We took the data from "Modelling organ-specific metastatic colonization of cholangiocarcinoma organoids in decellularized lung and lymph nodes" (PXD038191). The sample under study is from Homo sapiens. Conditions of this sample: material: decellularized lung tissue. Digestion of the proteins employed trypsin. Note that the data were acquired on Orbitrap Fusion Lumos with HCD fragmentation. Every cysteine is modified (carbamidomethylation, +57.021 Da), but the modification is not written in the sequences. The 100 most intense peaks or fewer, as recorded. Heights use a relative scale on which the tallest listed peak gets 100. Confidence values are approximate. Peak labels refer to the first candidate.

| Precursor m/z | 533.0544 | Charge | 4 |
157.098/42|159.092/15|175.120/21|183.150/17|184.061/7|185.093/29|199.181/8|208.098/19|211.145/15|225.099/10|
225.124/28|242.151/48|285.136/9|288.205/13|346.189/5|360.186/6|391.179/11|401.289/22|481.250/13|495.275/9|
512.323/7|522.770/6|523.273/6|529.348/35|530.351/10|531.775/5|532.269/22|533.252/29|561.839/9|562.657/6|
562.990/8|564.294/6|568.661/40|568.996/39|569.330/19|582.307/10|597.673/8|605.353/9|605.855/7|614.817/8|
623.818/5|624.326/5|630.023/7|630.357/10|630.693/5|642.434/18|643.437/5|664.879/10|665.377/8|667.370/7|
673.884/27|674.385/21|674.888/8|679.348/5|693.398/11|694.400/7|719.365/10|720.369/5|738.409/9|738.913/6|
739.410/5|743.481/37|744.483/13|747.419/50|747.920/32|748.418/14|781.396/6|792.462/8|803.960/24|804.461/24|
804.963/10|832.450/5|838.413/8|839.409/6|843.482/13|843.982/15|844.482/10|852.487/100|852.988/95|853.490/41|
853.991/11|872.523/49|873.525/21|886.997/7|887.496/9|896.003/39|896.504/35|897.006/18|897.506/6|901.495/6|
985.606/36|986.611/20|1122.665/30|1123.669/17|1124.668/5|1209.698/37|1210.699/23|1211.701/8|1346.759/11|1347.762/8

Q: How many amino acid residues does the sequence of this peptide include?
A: It has 18 residues.

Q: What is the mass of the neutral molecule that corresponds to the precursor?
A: 2128.188 Da, from (m/z − 1.00728) × 4.

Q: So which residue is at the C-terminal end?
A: Arginine, symbol R.

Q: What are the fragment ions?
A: y14++ at 852.49; y14++ M+1 at 852.99; y12++ at 747.42; y7 at 872.52; b2 at 242.15; internal PS-CO at 157.10; y14++ M+2 at 853.49; y14+++ at 568.66; y14+++ M+1 at 569.00; y15++ at 896.00; y10 at 1209.70; y6 at 743.48; y8 at 985.61; y15++ M+1 at 896.50; y4 at 529.35; y12++ M+1 at 747.92; y9 at 1122.67; internal PS at 185.09; b2-NH3 at 225.12; y11++ at 673.88; y13++ M+1 at 804.46; y13++ at 803.96; y10 M+1 at 1210.70; y3 at 401.29; y11++ M+1 at 674.39; y1 at 175.12; y7 M+1 at 873.53; y8 M+1 at 986.61; y14+++ M+2 at 569.33; y15++ M+2 at 897.01; y5 at 642.43; y9 M+1 at 1123.67; internal PL-CO at 183.15; y14-H2O++ M+1 at 843.98; internal PL at 211.15; y12++ M+2 at 748.42; y6 M+1 at 744.48; y2 at 288.21; y14-H2O++ at 843.48; y11 at 1346.76; y14++ M+3 at 853.99; internal HS at 225.10; y11-H2O++ at 664.88; y14-H2O++ M+2 at 844.48; internal PLFHSH at 719.37; internal PLFHS at 582.31; y4 M+1 at 530.35; y13++ M+2 at 804.96; y16+++ M+1 at 630.36; internal PLFH at 495.28; y12-H2O++ at 738.41; internal FH at 285.14; y9++ at 561.84; y15-NH3++ at 887.50; y10++ at 605.35; y11 M+1 at 1347.76; y11-H2O++ M+1 at 665.38; y10 M+2 at 1211.70; y15+++ at 597.67; y11++ M+2 at 674.89; y4-NH3 at 512.32; y10++ M+1 at 605.86; y15-H2O++ at 887.00; y16+++ at 630.02; y12-H2O++ M+1 at 738.91; y15++ M+3 at 897.51; y12-H2O++ M+2 at 739.41; y5 M+1 at 643.44; y9 M+2 at 1124.67; internal PLFHSH M+1 at 720.37; y16+++ M+2 at 630.69

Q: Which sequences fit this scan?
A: {"LQPSPLFHSHLETLQLLR": "99%"}

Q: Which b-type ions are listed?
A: b2.